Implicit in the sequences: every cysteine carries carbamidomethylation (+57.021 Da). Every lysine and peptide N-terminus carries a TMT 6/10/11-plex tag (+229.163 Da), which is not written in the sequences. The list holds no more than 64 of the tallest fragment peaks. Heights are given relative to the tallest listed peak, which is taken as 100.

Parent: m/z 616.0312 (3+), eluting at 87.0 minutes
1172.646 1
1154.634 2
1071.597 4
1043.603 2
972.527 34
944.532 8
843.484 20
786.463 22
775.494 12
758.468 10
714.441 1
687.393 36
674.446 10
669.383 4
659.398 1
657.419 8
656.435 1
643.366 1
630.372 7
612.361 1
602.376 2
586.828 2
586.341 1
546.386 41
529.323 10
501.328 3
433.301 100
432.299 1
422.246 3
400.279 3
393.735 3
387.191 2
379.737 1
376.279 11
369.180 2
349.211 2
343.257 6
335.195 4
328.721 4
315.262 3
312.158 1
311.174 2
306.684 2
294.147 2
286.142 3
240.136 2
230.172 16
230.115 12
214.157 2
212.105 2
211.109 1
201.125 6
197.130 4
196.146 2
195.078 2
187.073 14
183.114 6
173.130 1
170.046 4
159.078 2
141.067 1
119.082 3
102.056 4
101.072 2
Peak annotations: 101.072 (imm Q), 102.056 (imm E), 141.067 (internal TG-H2O), 159.078 (internal TG), 173.130 (internal VT-CO), 183.114 (internal VT-H2O), 187.073 (internal GE), 201.125 (internal VT), 212.105 (internal TQ-H2O), 230.115 (internal TQ), 230.172 (whole tag), 286.142 (internal VGE), 315.262 (a1), 343.257 (b1), 376.279 (y1), 379.737 (y5-NH3++), 387.191 (internal ETGV), 400.279 (b2), 433.301 (y2), 501.328 (a3), 529.323 (b3), 546.386 (y3), 602.376 (a4), 612.361 (b4-H2O), 630.372 (b4), 656.435 (y4-H2O), 657.419 (y4-NH3), 659.398 (a5), 669.383 (b5-H2O), 674.446 (y4), 687.393 (b5), 758.468 (y5-NH3), 775.494 (y5), 786.463 (b6), 843.484 (b7), 944.532 (a8), 972.527 (b8), 1043.603 (y8-NH3), 1071.597 (b9), 1154.634 (b10-H2O), 1172.646 (b10)
Peptide call: IGETGVGEVTQIGK
Posterior probability: 99%
Could also be: none found
Modified residues: only the fixed ones
Molecular formula: C75[13C]8H142N18[15N]2O26
Theoretical neutral mass: 1845.0613 Da
Precursor error: +5.7 ppm
Cleavages seen: 13 of 13
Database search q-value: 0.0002
Organism: Desulfitobacterium hafniense
Measured neutral mass: 1845.072 Da

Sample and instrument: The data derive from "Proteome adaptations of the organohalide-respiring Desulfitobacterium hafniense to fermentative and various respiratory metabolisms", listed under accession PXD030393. Organism: Desulfitobacterium hafniense DCB-2. Experimental condition: strain: DCB-2; material: cells; extract: OFF-Gel peptide fraction; fraction: 02. The proteins underwent trypsin digestion. The peptide ions were fragmented by HCD; the mass spectrometer was Orbitrap Fusion Lumos.